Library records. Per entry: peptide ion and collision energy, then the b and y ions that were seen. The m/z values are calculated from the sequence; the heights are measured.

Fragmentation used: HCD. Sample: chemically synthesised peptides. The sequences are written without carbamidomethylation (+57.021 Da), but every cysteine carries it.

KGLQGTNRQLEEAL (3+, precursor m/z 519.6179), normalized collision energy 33
[132.102,709] = y1 / [186.124,20] = b2 / [203.139,230] = y2 / [299.208,50] = b3 /
[427.266,20] = b4 / [428.243,40] = b8++ / [484.288,20] = b5 / [492.273,140] = b9++ /
[548.815,230] = b10++ / [613.336,589] = b11++ / [677.857,999] = b12++ / [699.378,200] = b7 /
[713.376,430] = b13++

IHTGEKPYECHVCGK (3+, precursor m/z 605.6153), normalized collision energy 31
[147.113,60] = y1 / [204.134,130] = y2 / [251.150,979] = b2 / [300.650,10] = y5++ /
[352.198,110] = b3 / [364.165,300] = y3 / [380.665,40] = y6++ / [445.186,10] = y7++ /
[463.233,100] = y4 / [538.262,40] = b5 / [575.244,170] = y9++ / [600.292,529] = y5 /
[639.292,140] = y10++ / [666.357,20] = b6 / [676.806,30] = b11++ / [703.813,30] = y11++ /
[726.340,20] = b12++ / [732.324,220] = y12++ / [760.323,130] = y6 / [782.848,999] = y13++ /
[806.356,20] = b13++ / [834.867,20] = b14++ / [851.377,80] = y14++ / [889.365,90] = y7 /
[1052.429,60] = y8 / [1149.482,390] = y9 / [1277.577,10] = y10

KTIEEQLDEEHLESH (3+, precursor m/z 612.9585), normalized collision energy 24
[156.077,400] = y1 / [243.109,400] = y2 / [311.651,200] = y5++ / [440.693,200] = y7++ /
[485.235,200] = y4 / [622.294,200] = y5 / [676.820,200] = b11++ / [747.821,400] = y12++ /
[797.883,400] = b13++ / [804.363,599] = y13++ / [854.887,999] = y14++

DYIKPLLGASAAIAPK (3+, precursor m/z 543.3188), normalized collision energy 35
[147.113,130] = y1 / [244.166,999] = y2 / [250.166,20] = y5++ / [279.098,500] = b2 /
[285.684,20] = y6++ / [315.203,579] = y3 / [329.200,70] = y7++ / [365.710,10] = b6++ /
[392.182,190] = b3 / [428.287,270] = y4 / [449.771,10] = y10++ / [450.763,50] = b8++ /
[486.282,30] = b9++ / [499.324,609] = y5 / [520.277,50] = b4 / [529.798,30] = b10++ /
[554.840,180] = y12++ / [570.361,440] = y6 / [617.329,50] = b5 / [618.887,150] = y13++ /
[657.393,729] = y7 / [675.429,40] = y14++ / [728.430,160] = y8 / [730.413,480] = b6 /
[785.452,639] = y9 / [843.497,90] = b7 / [898.536,100] = y10 / [900.519,220] = b8 /
[971.556,60] = b9 / [1011.620,30] = y11 / [1108.672,120] = y12 / [1200.662,20] = b12

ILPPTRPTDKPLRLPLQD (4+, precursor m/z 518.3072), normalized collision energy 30
[134.045,90] = y1 / [227.175,190] = b2 / [262.103,60] = y2 / [472.240,20] = y4 /
[476.285,40] = y8++ / [495.968,20] = b13+++ / [540.332,20] = y9++ / [583.000,70] = y15+++ /
[615.351,999] = y16+++ / [653.046,10] = y17+++ / [743.449,30] = b13++ / [825.470,10] = y14++ /
[873.997,180] = y15++ / [951.562,50] = y8 / [1079.657,20] = y9

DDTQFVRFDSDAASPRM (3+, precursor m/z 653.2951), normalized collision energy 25
[150.058,50] = y1 / [231.061,200] = b2 / [332.109,110] = b3 / [403.212,120] = y3 /
[460.167,110] = b4 / [490.244,320] = y4 / [561.281,390] = y5 / [562.754,60] = b9++ /
[607.236,110] = b5 / [626.791,420] = y11++ / [632.318,220] = y6 / [663.784,70] = b11++ /
[676.325,430] = y12++ / [706.304,50] = b6 / [747.345,60] = y7 / [749.859,999] = y13++ /
[813.888,380] = y14++ / [834.377,140] = y8 / [862.405,40] = b7 / [864.412,240] = y15++ /
[1124.501,40] = b9